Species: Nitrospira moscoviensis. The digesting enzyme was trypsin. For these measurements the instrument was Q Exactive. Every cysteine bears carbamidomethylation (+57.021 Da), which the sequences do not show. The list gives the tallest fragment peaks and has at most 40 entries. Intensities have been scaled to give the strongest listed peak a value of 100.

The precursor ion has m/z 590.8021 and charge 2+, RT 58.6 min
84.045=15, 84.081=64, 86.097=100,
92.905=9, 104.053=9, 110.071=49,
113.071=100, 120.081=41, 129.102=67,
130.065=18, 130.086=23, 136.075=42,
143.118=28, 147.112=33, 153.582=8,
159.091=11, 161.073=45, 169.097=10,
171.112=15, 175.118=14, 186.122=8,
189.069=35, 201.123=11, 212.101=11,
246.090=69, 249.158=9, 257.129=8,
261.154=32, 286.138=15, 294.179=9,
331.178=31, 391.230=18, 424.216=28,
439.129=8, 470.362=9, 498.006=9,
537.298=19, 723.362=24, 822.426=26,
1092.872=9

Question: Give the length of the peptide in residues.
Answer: 11 residues.

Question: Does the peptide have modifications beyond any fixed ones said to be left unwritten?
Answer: No modifications to list.

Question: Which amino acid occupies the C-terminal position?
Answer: Lysine (K).

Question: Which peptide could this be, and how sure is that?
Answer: GMGLVADIYNK (prob. 0.99)

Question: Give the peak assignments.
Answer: 147.112 y1, 261.154 y2, 424.216 y3, 537.298 y4, 723.362 y6, 822.426 y7, 189.069 b2, 246.090 b3, 129.102 y1-H2O, 130.086 y1-NH3, 161.073 a2, 143.118 int. GL-CO, 171.112 int. GL, 286.138 int. VAD, 84.081 Imm-K-NH3, 86.097 Imm-L/I, 104.053 Imm-M, 136.075 Imm-Y

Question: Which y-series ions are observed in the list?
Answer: y1, y2, y3, y4, y6 and y7.

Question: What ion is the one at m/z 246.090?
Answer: m/z 246.090 is b3: the first 3 residues (GMG), charge 1+.

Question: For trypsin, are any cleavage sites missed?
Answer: No, none.

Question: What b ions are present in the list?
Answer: b2 and b3.